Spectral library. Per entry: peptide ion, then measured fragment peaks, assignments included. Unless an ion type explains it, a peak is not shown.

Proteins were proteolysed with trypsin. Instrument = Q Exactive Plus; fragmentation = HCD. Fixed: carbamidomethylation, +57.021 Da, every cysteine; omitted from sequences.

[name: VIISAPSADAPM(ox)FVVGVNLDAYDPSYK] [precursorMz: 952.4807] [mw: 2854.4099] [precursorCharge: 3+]
120.081 | 0.32 "immonium F"
129.102 | 0.10 "y1-H2O+"
136.076 | 0.06 "immonium Y"
147.113 | 0.05 "y1+"
157.097 | 0.06 "internal VG"
167.081 | 0.05 "internal PS-H2O"
183.113 | 0.05 "internal IS-H2O"
185.092 | 0.06 "internal PS"
185.165 | 0.44 "a2+"
200.139 | 0.06 "internal NL-CO"
201.123 | 0.05 "internal IS"
213.160 | 0.61 "b2+"
228.134 | 0.05 "internal NL"
245.095 | 0.21 "internal PM(ox)"
271.140 | 0.07 "internal GVN"
310.176 | 0.12 "y2+"
326.244 | 0.12 "b3+"
330.144 | 0.04 "internal PSY-H2O"
343.162 | 0.04 "internal NLD"
348.155 | 0.04 "internal PSY"
371.157 | 0.13 "internal PSAD"
392.164 | 0.12 "internal PM(ox)F"
395.266 | 0.09 "b4-H2O+"
397.210 | 0.06 "y3+"
413.279 | 0.06 "b4+"
414.197 | 0.06 "internal NLDA"
442.192 | 0.11 "internal PSADA"
466.303 | 0.14 "b5-H2O+"
476.249 | 0.07 "y4-H2O+"
484.313 | 0.09 "b5+"
491.232 | 0.14 "internal PM(ox)FV"
494.261 | 1.00 "y4+"
590.301 | 0.08 "internal PM(ox)FVV"
609.288 | 0.11 "y5+"
772.352 | 0.09 "y6+"
843.388 | 0.14 "y7+"
925.501 | 0.05 "b10+"
958.417 | 0.16 "y8+"
1071.502 | 0.08 "y9+"
1169.582 | 0.04 "b12+"
1185.545 | 0.12 "y10+"
1284.606 | 0.04 "y11+"
1341.634 | 0.18 "y12+"
1440.700 | 0.10 "y13+"
P(correct): 99%